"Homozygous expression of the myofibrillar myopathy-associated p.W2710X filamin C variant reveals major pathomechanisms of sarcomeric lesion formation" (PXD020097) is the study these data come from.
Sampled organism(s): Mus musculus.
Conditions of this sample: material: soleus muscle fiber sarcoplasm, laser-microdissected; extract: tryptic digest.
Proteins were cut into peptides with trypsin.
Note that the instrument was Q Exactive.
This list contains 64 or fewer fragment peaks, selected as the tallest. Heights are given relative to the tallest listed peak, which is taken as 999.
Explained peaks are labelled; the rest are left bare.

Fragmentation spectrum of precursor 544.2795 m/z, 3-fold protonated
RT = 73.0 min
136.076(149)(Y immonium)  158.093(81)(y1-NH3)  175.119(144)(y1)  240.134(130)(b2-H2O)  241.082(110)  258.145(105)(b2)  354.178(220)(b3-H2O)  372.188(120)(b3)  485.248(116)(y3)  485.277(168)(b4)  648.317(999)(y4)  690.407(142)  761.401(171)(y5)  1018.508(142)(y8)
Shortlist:
- [Carbamidomethyl]-VTNLQEGAIYYFR - 0.75
Precursor neutral mass: 1629.817 Da